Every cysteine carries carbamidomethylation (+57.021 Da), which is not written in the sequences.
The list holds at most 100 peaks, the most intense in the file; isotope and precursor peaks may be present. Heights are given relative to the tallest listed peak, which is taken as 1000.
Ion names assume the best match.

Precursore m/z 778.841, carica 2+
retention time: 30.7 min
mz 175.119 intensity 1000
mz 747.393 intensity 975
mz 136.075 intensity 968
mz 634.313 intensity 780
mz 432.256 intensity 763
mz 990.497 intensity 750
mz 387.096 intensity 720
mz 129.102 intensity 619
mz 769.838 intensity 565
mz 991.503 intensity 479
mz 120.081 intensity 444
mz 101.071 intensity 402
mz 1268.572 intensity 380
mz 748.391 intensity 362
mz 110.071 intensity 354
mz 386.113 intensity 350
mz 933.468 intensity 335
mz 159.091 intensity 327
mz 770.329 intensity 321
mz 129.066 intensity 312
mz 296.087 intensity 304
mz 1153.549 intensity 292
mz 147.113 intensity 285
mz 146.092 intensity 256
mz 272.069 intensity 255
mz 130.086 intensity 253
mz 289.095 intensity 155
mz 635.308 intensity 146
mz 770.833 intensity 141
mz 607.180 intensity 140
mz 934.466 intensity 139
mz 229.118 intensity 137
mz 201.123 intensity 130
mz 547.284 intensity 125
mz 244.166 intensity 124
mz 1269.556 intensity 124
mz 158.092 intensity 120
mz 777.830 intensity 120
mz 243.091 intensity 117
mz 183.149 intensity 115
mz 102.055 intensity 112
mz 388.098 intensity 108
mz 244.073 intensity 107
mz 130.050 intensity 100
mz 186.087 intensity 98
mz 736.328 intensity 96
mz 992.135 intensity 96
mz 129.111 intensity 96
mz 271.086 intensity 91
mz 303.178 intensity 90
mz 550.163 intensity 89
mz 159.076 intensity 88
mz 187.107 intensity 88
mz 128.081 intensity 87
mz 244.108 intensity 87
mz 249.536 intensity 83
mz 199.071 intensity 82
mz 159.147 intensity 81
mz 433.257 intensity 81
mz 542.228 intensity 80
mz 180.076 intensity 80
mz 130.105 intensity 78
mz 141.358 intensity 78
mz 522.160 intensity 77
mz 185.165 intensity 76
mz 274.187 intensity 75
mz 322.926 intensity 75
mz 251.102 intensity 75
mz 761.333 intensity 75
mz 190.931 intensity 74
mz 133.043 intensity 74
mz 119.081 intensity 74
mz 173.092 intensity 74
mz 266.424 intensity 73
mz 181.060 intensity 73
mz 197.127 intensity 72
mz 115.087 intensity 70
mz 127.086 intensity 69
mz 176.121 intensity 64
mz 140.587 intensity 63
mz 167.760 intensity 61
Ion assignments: 101.071 a_1; 133.043 C(cam) immonium; 136.075 Y immonium; 158.092 y_1-17; 159.076 internal AS; 159.091 W immonium; 175.119 y_1; 176.121 y_1+i; 187.107 internal SV; 201.123 internal LS; 244.108 internal GW; 271.086 b_2-18; 272.069 b_2-17; 274.187 y_2; 289.095 b_2; 386.113 b_3-18; 387.096 b_3-17; 388.098 b_3-17+i; 432.256 y_4; 433.257 y_4+i; 547.284 y_5; 550.163 b_4-17; 607.180 b_5-17; 634.313 y_6; 747.393 y_7; 748.391 y_7+i; 769.838 prec-18^2; 770.329 prec-17^2; 770.833 prec-17^2+i; 933.468 y_8; 934.466 y_8+i; 990.497 y_9; 991.503 y_9+i; 1153.549 y_10; 1268.572 y_11
Likeliest peptide: QCDYGWLSDASVR (99%)
Chemical formula: C66H97N19O23S
Bonds covered: 10 of 12
Organism: Homo sapiens
Measured neutral mass: 1555.667 Da
Residues whose order the peaks leave open: Q1-C2, A10-S11

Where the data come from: Species: Homo sapiens. Conditions of this sample: run type: fraction series; material: post-mortem brain tissue; clinical group: dementia; fraction: ERLIC fraction 17. Peptide fragmentation: HCD.